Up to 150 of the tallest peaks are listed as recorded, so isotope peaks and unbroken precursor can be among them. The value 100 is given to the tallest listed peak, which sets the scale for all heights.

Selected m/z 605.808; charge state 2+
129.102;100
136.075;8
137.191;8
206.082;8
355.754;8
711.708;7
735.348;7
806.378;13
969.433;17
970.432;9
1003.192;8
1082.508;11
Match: KYEIEQSWK (prob. 0.60)
Matched peaks: 129.10 -> y1-H2O+, 136.08 -> immonium Y, 1082.51 -> y8+

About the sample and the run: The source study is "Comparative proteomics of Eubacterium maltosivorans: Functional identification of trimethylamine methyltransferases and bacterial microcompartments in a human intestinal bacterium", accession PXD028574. The sample was obtained from Eubacterium maltosivorans. Eubacterium maltosivorans, a human gut bacterium, was grown on different quaternary amines (carnitine, choline, betaine) and a further condition to identify proteins such as trimethylamine methyltransferases and bacterial microcompartment proteins involved in their degradation. Each condition was done in two biological replicates and analysed by shotgun proteomics. Experimental condition: material: cells; medium: basal medium with 2.5 g/L peptone and 2.5 g/L yeast extract; treatment: carnitine; dose: 20 mM; time: late exponential phase. Protein cleavage by trypsin. The measurements used Orbitrap Exploris 480 as the mass spectrometer and HCD for fragmentation.